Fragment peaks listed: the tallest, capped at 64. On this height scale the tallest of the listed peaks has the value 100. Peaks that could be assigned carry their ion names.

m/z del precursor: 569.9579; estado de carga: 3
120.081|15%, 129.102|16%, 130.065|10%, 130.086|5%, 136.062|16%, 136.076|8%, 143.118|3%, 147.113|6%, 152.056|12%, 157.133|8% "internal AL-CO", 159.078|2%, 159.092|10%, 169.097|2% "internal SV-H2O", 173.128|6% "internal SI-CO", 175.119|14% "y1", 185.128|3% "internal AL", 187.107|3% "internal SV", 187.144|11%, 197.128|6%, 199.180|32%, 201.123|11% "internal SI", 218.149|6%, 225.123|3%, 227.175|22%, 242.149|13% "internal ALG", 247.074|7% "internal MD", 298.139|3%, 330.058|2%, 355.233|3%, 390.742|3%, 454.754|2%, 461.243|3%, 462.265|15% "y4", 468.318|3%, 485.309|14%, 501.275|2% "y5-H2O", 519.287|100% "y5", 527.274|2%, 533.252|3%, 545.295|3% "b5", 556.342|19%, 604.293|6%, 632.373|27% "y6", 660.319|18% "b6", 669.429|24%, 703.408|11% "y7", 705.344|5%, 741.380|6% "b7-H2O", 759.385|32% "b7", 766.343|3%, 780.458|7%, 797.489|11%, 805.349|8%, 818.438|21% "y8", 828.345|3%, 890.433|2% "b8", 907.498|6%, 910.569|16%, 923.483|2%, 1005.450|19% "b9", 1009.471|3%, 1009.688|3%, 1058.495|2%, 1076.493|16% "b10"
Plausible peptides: {"KTESVDVMDALGSSIR": "99%"}
Molecular formula: C70H122N20O27S
Theoretical neutral mass: 1706.8509 Da
Error: +0.6 ppm
Explained intensity: 50%
Cleavages seen: 9 of 15
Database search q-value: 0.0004
Source protein: NADH-quinone oxidoreductase (nuoG, A0A0H3C8S6)
Location: 218-233
Residues whose order the peaks leave open: K1-V5, S13-I15
Probable second peptide in the scan: LILQIAPAVAK (2+, m/z 568.87): y1 at 147.11, y2 at 218.15, b2 at 227.18, b4 at 468.32, y5 at 485.31, y6 at 556.34, y7 at 669.43, y8 at 797.49, y9 at 910.57

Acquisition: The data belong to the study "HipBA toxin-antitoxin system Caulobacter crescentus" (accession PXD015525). The specimen is from Caulobacter vibrioides NA1000. The study examines three hipBA toxin-antitoxin modules in Caulobacter crescentus and their role in antibiotic persistence and phosphorylation of aminoacyl-tRNA synthetases. These runs are an initial phosphoproteome of unstressed wild-type NA1000 in exponential growth, analysed as strong cation exchange fractions enriched for phosphopeptides. Cells lysed by pressure disruption, TCA/acetone protein precipitation, Lys-C/trypsin digestion, SCX fractionation, Fe-IMAC phosphopeptide enrichment; nano-LC C18 reversed phase, Q Exactive data-dependent MS/MS, positive mode. Sample details: strain: NA1000; material: cells; genotype: wild type; time: exponential phase; medium: PYE; extract: SCX fraction, IMAC phosphopeptide enrichment. Proteins were cut into peptides with trypsin. Measured on Q Exactive (HCD).